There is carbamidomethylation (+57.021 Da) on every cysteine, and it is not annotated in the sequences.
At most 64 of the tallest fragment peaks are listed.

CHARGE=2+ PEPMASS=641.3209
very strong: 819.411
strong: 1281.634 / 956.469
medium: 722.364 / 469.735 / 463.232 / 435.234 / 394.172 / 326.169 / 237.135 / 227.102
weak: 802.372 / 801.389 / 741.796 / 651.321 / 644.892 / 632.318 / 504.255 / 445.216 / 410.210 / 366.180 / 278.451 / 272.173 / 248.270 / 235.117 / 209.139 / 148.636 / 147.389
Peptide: PEVHPAFANSGR [confident, 99%]
Mods: none | Formula: C56H84N18O17 | Error: +0.8 ppm | Backbone bonds with an ion: 6 of 11 | Protein's organism: Trichoplusia ni | Observed mass: 1280.627 Da | Order taken from the database: P1-E2, A8-R12
Ion assignments:
- y5, 504.255
- y6, 651.321
- y7, 722.364
- y8, 819.411
- y8²⁺, 410.210
- y9, 956.469
- b2, 227.102
- b3, 326.169
- b4, 463.232
- y8-H2O, 801.389
- y8-NH3, 802.372
- y9-H2O²⁺, 469.735
- b4-H2O, 445.216
- a4, 435.234
- parent-H2O²⁺, 632.318
- parent, 1281.634
- internal VH-CO, 209.139
- internal HP, 235.117
- internal VH, 237.135
- internal EVH, 366.180

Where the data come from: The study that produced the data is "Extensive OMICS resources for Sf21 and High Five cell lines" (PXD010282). The study covers Spodoptera frugiperda and Trichoplusia ni. Experimental condition: strain: High Five; material: cells; extract: tryptic peptides, high pH reversed-phase prefractionated; method: MaxQuant Andromeda peak list, HCD FTMS. Protein cleavage by trypsin. Fragment m/z values are singly charged equivalents where a charge could be assigned, and as recorded otherwise.